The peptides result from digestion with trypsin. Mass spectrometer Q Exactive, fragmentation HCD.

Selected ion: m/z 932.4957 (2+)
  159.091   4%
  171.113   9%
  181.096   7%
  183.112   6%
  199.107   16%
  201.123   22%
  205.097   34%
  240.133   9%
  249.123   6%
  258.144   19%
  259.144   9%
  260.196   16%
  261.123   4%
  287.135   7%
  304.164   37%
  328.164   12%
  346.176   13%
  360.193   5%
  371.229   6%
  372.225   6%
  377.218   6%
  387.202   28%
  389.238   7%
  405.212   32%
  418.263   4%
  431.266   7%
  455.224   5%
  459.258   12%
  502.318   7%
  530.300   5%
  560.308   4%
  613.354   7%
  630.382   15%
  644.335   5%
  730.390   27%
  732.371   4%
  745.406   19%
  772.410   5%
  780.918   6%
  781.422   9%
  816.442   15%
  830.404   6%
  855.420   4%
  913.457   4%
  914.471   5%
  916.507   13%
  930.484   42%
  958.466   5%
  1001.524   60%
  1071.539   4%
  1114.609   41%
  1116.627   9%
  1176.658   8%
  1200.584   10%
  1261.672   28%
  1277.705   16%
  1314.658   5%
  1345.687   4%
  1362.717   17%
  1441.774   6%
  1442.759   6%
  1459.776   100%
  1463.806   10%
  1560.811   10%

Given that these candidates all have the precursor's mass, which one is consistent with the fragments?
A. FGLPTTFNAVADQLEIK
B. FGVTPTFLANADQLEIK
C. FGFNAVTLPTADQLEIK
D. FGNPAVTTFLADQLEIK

B, peptide FGVTPTFLANADQLEIK.

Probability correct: 99%
Annotation: 171.113 = internal-TP-CO; 181.096 = internal-TP-H2O; 183.112 = internal-VT-H2O; 199.107 = internal-TP; 201.123 = internal-VT; 205.097 = b2; 240.133 = internal-GVT-H2O; 249.123 = internal-TF; 258.144 = internal-GVT; 260.196 = y2; 304.164 = b3; 328.164 = internal-PTF-H2O; 346.176 = internal-PTF; 371.229 = y3-H2O; 377.218 = a4; 387.202 = b4-H2O; 389.238 = y3; 405.212 = b4; 459.258 = internal-PTFL; 502.318 = y4; 613.354 = y5-NH3; 630.382 = y5; 644.335 = internal-PTFLAN; 730.390 = y13++; 732.371 = b7-H2O; 745.406 = y6; 780.918 = y14++; 781.422 = y14++ M+1; 816.442 = y7; 913.457 = y8-NH3; 930.484 = y8; 1001.524 = y9; 1114.609 = y10; 1261.672 = y11; 1345.687 = y12-NH3; 1362.717 = y12; 1441.774 = y13-H2O; 1442.759 = y13-NH3; 1459.776 = y13; 1560.811 = y14